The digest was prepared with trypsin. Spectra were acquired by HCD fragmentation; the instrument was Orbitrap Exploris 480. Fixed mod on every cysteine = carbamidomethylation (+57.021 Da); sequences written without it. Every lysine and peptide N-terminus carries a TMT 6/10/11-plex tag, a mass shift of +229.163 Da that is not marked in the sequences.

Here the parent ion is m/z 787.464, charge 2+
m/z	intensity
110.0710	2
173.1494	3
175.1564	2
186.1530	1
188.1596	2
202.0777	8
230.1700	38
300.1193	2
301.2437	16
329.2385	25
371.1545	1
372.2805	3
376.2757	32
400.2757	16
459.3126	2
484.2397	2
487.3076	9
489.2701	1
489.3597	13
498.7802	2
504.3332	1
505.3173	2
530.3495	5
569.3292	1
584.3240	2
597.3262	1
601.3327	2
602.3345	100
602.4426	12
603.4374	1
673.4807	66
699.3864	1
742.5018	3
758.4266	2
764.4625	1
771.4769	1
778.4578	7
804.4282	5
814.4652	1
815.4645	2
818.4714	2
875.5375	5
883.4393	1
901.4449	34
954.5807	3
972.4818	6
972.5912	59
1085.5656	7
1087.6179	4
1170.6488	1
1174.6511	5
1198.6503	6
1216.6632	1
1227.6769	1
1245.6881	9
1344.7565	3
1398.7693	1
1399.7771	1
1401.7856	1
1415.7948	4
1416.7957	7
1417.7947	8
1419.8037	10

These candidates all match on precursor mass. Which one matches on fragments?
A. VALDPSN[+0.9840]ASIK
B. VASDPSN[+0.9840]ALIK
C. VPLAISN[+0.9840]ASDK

Pick B, VASDPSN[+0.9840]ALIK.

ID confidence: 99%
Peak identities: 230.1700 [cleaved tag] | 300.1193 [int SDP] | 301.2437 [a1] | 329.2385 [b1] | 371.1545 [int ASDP] | 372.2805 [a2] | 376.2757 [y1] | 400.2757 [b2] | 459.3126 [a3] | 484.2397 [int PSN[+0.9840]AL] | 487.3076 [b3] | 489.3597 [y2] | 584.3240 [b4-H2O] | 597.3262 [int PSN[+0.9840]ALI] | 602.3345 [b4] | 602.4426 [y3] | 673.4807 [y4] | 699.3864 [b5] | 771.4769 [y5-NH3] | 778.4578 [prec-H2O^2+] | 875.5375 [y6] | 883.4393 [b7-H2O] | 901.4449 [b7] | 954.5807 [y7-H2O] | 972.4818 [b8] | 972.5912 [y7] | 1085.5656 [b9] | 1087.6179 [y8] | 1170.6488 [a10] | 1174.6511 [y9] | 1198.6503 [b10] | 1227.6769 [y10-H2O] | 1245.6881 [y10]